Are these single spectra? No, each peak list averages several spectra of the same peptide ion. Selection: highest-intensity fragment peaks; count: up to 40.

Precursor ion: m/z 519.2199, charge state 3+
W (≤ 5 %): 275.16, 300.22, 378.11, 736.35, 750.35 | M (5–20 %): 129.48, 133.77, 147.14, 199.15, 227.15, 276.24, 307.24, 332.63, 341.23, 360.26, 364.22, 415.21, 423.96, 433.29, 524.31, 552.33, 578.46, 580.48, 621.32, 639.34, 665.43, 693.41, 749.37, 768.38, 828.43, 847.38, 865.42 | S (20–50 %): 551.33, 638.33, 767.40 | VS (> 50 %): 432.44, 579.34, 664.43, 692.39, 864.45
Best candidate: C[Carbamidomethyl]RDFLPENC[Carbamidomethyl]GC[Carbamidomethyl]K
Estimated probability: 99%
Mods: carbamidomethylation on C1, carbamidomethylation on C9 and carbamidomethylation on C11 | Molecular formula: C62H98N20O21S3 | Calculated mass: 1554.6378 Da | Cleavages seen: 8 of 11 | Residues whose order the peaks leave open: C1-F4
Fragment annotation:
147.14,y1
307.24,y2
364.22,y3
524.31,y4
638.33,y5
767.40,y6
864.45,y7
579.34,b4
692.39,b5
621.32,y5-NH3
749.37,y6-H2O
847.38,y7-NH3
300.22,b2-NH3
415.21,b3-NH3
551.33,a4
664.43,a5
432.44,b3 or y7++
580.48,b4 13C
639.34,y5 13C
693.41,b5 13C
768.38,y6 13C
865.42,y7 13C

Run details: The biological source of the sample is Zea mays. Ions fragmented via HCD. Fragments were measured at unit resolution, so match them within 0.5 m/z.